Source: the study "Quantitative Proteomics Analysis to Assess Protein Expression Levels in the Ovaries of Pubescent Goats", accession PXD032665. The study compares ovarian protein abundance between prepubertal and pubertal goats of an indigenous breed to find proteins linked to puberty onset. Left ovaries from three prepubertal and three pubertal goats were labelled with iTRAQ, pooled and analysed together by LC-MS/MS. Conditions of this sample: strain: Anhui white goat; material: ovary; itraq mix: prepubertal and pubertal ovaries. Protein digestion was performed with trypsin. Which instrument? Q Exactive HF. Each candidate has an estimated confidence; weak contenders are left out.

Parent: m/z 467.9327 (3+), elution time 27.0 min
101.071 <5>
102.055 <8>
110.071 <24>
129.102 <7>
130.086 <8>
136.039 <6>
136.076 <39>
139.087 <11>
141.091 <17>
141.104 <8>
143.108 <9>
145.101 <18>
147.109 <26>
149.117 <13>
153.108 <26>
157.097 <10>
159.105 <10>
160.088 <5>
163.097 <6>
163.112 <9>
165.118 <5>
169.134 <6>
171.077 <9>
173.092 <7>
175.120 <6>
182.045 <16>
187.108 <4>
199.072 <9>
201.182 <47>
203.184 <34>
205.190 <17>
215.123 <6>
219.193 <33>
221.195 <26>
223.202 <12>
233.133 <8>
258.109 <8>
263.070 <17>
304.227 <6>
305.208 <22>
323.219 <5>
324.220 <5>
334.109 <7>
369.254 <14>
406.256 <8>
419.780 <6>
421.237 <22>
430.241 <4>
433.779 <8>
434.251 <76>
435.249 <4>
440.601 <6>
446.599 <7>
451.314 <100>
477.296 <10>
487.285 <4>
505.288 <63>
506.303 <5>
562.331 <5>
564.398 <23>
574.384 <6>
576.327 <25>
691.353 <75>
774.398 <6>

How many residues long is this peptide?
The peptide is 7 residues long.

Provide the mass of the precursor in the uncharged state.
The m/z less the proton mass (1.00728), all multiplied by 3, is 1400.776 Da.

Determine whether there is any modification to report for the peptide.
Yes, record an iTRAQ 8-plex tag on the N-terminus, oxidation on M5 and an iTRAQ 8-plex tag on K7.

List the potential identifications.
[+304.2054]-EAADM[+15.9949]LK[+304.2054] (0.99)

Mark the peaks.
Imm-E 102.06 | internal AAD 258.11 | intact tag 305.21 | a1+ 406.26 | b1+ 434.25 | precursor-CH4SO+++ 446.60 | y1+ 451.31 | a2+ 477.30 | b2+ 505.29 | y2+ 564.40 | b3+ 576.33 | b4+ 691.35

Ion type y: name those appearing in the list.
y1 and y2.

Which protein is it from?
Dynamin-1-like protein (DNM1L, A0A452FVT3), residues 683 to 689.

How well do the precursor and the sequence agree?
Taking 467.9338 as the calculated m/z, the error equals -2.3 ppm.